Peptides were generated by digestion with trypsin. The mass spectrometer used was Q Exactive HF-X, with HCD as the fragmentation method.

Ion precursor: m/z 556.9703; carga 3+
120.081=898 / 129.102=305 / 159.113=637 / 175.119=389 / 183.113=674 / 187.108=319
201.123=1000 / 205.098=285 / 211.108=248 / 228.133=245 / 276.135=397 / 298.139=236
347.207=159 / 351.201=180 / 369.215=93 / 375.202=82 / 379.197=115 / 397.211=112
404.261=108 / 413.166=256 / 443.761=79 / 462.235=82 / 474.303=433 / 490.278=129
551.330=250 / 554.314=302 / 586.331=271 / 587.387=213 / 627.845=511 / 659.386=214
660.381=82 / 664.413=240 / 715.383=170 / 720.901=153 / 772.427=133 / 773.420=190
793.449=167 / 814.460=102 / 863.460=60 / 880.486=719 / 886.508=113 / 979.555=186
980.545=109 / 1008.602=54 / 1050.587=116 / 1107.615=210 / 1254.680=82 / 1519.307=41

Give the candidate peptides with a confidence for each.
EVSVFGAVSELFTRK
Estimated confidence: near certain, 99%

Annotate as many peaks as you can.
  404.261 y3
  551.330 y4
  664.413 y5
  793.449 y6
  880.486 y7
  979.555 y8
  490.278 y8(2+)
  1050.587 y9
  1107.615 y10
  554.314 y10(2+)
  1254.680 y11
  627.845 y11(2+)
  720.901 y13(2+)
  129.102 y1-18
  863.460 y7-17
  211.108 b2-18
  298.139 b3-18
  397.211 b4-18
  201.123 a2
  159.113 internal-VS-28
  187.108 internal-VS
  205.098 internal-FG
  228.133 internal-GAV
  276.135 internal-FGA
  375.202 internal-VFGA
  120.081 Imm-F

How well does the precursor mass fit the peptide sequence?
Error in ppm: +0.5 (calculated m/z 556.9700).

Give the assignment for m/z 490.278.
m/z 490.278 is due to y8(2+), that is, the last 8 residues (VSELFTRK), charge 2+.

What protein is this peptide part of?
Hydroxymethylglutaryl-CoA lyase, mitochondrial (Hmgcl, P38060), residues 123 to 137.